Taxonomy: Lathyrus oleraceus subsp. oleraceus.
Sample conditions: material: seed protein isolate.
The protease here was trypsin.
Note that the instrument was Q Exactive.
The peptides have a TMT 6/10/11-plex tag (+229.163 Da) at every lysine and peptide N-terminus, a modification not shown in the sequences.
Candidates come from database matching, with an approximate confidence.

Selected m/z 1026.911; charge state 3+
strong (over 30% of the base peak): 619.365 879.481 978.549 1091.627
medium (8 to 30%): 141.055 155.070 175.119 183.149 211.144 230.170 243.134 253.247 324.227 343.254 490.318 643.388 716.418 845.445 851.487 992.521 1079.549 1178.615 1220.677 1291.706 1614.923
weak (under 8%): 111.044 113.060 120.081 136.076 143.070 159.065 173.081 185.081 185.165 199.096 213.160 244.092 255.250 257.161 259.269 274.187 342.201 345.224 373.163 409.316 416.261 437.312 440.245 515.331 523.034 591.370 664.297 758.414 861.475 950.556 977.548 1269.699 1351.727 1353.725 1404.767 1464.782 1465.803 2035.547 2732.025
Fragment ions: y1 175.12, y2 274.19, y3 345.22, y4 416.26, y5 515.33, y6 643.39, y7 758.41, y8 845.45, y9 992.52, y10 1079.55, y11 1178.62, y12 1291.71, y15 1614.92, b1 343.25, b2 490.32, b3 619.37, b4 716.42, b5 879.48, b6 978.55, b7 1091.63, b8 1220.68, b9 1351.73, y2-NH3 257.16, b5-H2O 861.48, a3 591.37, a5 851.49, a6 950.56, internal LP-CO 183.15, internal VI-CO 185.17, internal LP 211.14, internal VI 213.16, internal IE 243.13, internal DQ 244.09, internal LPL 324.23, internal VIE 342.20, internal LPLL 437.31, imm F 120.08, imm Y 136.08, intact tag 230.17
Possible identities:
  LFEPYVIEMLPLLLVSFSDQVAAVR	firm
Calculated monoisotopic mass: 3077.7078 Da | Explained intensity: 82% | Taxon: Pisum sativum | Precursor neutral mass: 3077.711 Da | Residues whose order the peaks leave open: P11-L13